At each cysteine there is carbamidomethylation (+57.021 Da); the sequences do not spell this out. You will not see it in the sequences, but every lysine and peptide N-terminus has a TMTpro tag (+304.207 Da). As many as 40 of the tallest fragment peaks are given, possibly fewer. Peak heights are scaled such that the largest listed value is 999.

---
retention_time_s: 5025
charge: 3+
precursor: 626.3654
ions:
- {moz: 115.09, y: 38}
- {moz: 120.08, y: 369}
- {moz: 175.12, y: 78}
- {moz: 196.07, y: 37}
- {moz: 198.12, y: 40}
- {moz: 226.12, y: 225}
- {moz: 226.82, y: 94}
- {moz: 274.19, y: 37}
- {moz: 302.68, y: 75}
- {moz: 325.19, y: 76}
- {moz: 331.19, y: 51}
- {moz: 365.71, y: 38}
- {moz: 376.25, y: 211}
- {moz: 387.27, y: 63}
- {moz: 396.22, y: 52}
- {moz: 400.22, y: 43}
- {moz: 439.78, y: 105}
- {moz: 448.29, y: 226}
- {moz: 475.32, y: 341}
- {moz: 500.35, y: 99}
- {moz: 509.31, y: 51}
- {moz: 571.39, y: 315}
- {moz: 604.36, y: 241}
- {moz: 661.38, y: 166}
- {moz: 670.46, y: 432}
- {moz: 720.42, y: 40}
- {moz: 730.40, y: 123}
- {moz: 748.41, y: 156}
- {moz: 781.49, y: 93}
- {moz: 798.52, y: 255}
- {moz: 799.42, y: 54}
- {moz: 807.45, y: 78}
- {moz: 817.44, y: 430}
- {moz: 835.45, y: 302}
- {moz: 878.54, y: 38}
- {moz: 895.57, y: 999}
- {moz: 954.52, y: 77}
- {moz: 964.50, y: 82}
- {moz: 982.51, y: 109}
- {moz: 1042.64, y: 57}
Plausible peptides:
- AVEGSSFPQVALLVR - 99%
Monoisotopic mass: 1876.0743 Da
Precursor mass error: +0.0 ppm
Share of listed intensity explained: 93%
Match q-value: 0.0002
Stretches of unproven order: none
Fragment annotation:
- 895.57: y8
- 670.46: y6
- 817.44: b6-H2O
- 120.08: imm F
- 475.32: b2
- 571.39: y5
- 835.45: b6
- 798.52: y7
- 604.36: b3
- 448.29: y8^2
- 226.12: internal-PQ
- 376.25: b1
- 661.38: b4
- 748.41: b5
- 730.40: b5-H2O
- 982.51: b7
- 439.78: y8-NH3^2
- 500.35: y4
- 781.49: y7-NH3
- 964.50: b7-H2O
- 175.12: y1
- 807.45: a6
- 954.52: a7
- 325.19: internal-PQV
- 387.27: y3
- 1042.64: y9
- 396.22: internal-PQVA
- 509.31: internal-PQVAL
- 720.42: a5
- 198.12: internal-PQ-CO
- 878.54: y8-NH3
- 274.19: y2

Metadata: enzyme=trypsin. Acquisition was done on Orbitrap Fusion Lumos.